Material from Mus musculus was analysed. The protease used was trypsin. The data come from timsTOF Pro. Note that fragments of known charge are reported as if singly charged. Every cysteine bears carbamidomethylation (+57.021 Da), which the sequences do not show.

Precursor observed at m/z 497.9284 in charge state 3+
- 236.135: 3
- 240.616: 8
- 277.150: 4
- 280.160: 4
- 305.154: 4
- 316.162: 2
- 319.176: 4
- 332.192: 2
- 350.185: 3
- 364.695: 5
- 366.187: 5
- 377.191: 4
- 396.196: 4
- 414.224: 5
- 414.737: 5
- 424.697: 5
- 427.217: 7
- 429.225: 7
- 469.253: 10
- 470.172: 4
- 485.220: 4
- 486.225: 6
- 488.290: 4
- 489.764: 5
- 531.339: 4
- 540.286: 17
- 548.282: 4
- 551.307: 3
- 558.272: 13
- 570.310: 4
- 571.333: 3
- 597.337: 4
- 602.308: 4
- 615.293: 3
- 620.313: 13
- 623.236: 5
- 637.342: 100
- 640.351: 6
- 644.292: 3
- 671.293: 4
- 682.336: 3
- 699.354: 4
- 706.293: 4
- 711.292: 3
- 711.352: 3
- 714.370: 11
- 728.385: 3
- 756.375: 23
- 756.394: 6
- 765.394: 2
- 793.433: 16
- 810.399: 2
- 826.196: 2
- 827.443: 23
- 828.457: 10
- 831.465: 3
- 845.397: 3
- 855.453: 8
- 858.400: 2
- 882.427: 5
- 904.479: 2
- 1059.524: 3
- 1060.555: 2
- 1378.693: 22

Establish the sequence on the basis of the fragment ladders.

For the precursor at m/z 497.9284 in charge state 3+, the neutral mass is 1490.763 Da.

y series, reading in from the C-terminus, initial value water plus a proton (19.018):
y 469.253: +450.235 = an open gap
y 540.286: +71.033 = A
y 637.342: +97.056 = P
y 793.433: +156.091 = a gap that could be R, or G + V
y 1059.524: +266.091 = a gap that could be E + H
y 1378.693: +319.169 = a gap that could be R + Y
Between the last y ion and the whole peptide (MH+): 113.08 = L/I

b series, N-terminal end first, starting from the mass of a proton (1.007):
b2 277.150: +276.143 = a gap that could be L/I + Y
b4 570.310: +293.160 = a gap that could be H + R
b5 699.354: +129.044 = E
b6 756.375: +57.021 = G
b7 855.453: +99.078 = V

Across the two ladders, b 277.150 to the complement of y 1378.693: 163.07 = Y
Across the two ladders, b 277.150 to the complement of y 1059.524: 156.10 = R
Across the two ladders, b 570.310 to the complement of y 1059.524: 137.06 = H

That gives LYRHEGVPA[450.235 Da]; these steps do not settle the rest. Mass does not tell L from I, so L stands for either.

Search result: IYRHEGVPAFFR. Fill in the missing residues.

Gap 450.235 -> FFR (450.238)
The whole peptide comes to 1490.778 Da, against 1490.763 measured.

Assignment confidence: 90%
Fragment annotation: b2 277.15, y2-NH3 305.15, internal-PAF 316.16, y5(2+) 319.18, b5(2+) 350.19, y3 469.25, y4 540.29, b4 570.31, y5-NH3 620.31, y5 637.34, b5-NH3 682.34, b5 699.35, a6 728.39, b6 756.38, y7 793.43, a7 827.44, b7 855.45, y9 1059.52, y11 1378.69